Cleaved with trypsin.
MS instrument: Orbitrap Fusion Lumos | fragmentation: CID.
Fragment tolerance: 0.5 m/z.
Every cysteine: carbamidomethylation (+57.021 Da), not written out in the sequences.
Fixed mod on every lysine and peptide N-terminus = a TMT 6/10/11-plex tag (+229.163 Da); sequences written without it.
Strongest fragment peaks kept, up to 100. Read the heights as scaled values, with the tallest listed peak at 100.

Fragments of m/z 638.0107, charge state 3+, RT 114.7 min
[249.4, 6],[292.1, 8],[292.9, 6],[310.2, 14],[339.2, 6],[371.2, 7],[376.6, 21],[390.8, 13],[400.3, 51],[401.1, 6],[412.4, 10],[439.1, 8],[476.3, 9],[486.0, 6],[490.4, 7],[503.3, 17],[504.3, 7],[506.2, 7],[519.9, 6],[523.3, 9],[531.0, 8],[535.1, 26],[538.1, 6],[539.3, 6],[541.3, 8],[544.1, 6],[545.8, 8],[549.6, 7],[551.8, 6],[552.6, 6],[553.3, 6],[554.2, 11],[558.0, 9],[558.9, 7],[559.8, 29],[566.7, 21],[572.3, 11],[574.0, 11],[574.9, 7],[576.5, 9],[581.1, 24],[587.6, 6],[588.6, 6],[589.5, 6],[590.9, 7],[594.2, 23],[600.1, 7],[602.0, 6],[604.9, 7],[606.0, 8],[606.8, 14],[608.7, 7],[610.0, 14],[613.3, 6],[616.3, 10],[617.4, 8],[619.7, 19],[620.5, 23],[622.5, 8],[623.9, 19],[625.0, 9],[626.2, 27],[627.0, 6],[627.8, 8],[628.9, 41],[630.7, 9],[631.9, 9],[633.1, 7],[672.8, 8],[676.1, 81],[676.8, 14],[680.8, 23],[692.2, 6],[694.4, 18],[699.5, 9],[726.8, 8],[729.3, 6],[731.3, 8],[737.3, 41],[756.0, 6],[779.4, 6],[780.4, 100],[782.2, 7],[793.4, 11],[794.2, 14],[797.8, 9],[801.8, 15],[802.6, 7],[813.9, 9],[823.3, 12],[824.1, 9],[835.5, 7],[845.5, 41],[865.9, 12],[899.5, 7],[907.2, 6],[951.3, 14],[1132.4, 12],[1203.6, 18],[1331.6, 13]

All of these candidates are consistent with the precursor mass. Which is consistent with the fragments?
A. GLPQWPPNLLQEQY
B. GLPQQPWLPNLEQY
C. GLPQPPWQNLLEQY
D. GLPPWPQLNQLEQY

Best fit: D
Number of matched b and y ions: 7 for A, 5 for B, 7 for C and 10 for D.

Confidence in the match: 0.99
Marked peaks:
310.2  y2
439.1  y3
794.2  y6
1132.4  y9
400.3  b2
594.2  b4
780.4  b5
503.3  b7(2+)
559.8  b8(2+)
680.8  b10(2+)
737.3  b11(2+)
865.9  b13(2+)
292.1  y2-18
576.5  b4-18